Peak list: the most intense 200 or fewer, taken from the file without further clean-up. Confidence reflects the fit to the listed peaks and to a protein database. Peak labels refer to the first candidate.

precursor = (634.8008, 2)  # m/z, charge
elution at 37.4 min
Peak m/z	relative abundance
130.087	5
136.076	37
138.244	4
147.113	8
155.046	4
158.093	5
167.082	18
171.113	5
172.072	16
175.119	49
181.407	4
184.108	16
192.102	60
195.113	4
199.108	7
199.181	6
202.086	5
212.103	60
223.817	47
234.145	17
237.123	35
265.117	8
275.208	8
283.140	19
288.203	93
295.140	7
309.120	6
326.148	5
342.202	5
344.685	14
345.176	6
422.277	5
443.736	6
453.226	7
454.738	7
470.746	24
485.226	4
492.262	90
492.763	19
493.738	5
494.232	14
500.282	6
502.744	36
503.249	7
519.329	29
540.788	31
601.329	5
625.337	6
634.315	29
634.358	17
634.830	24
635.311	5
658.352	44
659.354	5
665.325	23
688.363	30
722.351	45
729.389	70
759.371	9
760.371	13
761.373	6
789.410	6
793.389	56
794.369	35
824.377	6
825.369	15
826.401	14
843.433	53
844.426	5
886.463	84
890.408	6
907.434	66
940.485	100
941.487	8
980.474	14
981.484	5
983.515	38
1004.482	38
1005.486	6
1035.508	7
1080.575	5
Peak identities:
175.12 → y1
288.20 → y2
665.33 → y5
722.35 → y6
793.39 → y7
907.43 → y8
1004.48 → y9
502.74 → y9++
265.12 → b2
158.09 → y1-NH3
500.28 → y4-CH4SO
601.33 → y5-CH4SO
658.35 → y6-CH4SO
729.39 → y7-CH4SO
843.43 → y8-CH4SO
890.41 → y8-NH3
940.49 → y9-CH4SO
470.75 → y9-CH4SO++
493.74 → y9-H2O++
494.23 → y9-NH3++
237.12 → a2
283.14 → int(PNA)
136.08 → Imm-Y
503.25 → y9++ 13C
659.35 → y6-CH4SO 13C
941.49 → y9-CH4SO 13C
1005.49 → y9 13C
Sequence: YTPNAGTM[Oxidation]ELR (confidence 99%)
PTMs: oxidation on M8
Formula: C53H85N15O19S
Calculated mass: 1267.5867 Da
Precursor mass error: +0.3 ppm
Matched intensity: 49%
Cleavages seen: 7 of 10
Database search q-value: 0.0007
Protein: Bifunctional aspartate aminotransferase and glutamate/aspartate-prephenate aminotransferase (KK1_033237, A0A151RRR1)
Location: 76-86
Organism: Cajanus cajan
Precursor neutral mass: 1267.587 Da
Order not shown by the fragments: Y1-T2, T7-E9

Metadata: The origin of the sample is Cajanus cajan. Leaf proteomes of pod borer susceptible Cajanus cajan and resistant wild relative Cajanus platycarpus are compared after Helicoverpa armigera herbivory. The design likely includes control and herbivore-fed leaves at time points such as 96 h. Recorded for this sample: material: leaf. Protein cleavage by trypsin. Data were collected on Q Exactive HF.